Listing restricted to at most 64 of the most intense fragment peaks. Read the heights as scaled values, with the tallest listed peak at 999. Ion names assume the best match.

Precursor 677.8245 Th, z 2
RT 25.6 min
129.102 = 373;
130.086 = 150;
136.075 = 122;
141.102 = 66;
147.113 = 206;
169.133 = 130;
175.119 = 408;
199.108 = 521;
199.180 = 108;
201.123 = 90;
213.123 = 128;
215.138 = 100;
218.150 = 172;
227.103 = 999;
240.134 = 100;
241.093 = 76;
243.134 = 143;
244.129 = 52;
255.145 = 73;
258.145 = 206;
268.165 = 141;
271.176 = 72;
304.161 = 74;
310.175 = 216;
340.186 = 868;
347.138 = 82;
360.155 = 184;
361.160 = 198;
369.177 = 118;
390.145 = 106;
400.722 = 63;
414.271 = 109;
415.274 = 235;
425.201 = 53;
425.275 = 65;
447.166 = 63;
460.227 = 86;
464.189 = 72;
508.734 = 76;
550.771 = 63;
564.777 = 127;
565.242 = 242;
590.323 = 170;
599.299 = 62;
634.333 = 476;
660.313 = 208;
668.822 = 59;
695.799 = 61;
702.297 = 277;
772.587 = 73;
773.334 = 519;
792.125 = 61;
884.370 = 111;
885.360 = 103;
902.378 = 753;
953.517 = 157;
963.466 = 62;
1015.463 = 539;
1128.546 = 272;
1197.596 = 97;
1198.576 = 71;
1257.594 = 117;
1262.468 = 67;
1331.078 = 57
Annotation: y1 175.119, a2 199.108, int EL-CO 215.138, b2 227.103, int EL 243.134, y2 304.161, b3 340.186, y3-NH3 447.166, y3 464.189, y9^2 564.777, y4 565.242, p-H2O^2 668.822, y5 702.297, y6 773.334, y7-H2O 884.370, y7 902.378, y8 1015.463, y9 1128.546, y10 1257.594
Match: PELIEAHTC(cam)ER
Match probability: 99%
Competing matches: none found
Intensity explained: 53% | Bond coverage: 10 of 10 | Protein match: Tubulin-specific chaperone D (TBCD, Q9BTW9) | Precursor neutral mass: 1353.634 Da | Order taken from the database: none

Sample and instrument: Taxon: Homo sapiens. Experimental condition: clinical group: histologically normal; time: fetal; material: ovary; extract: basic reversed-phase peptide fractionation; method: basic reversed-phase fractionation, LTQ Orbitrap Elite; fraction: 23. Fragmentation = HCD.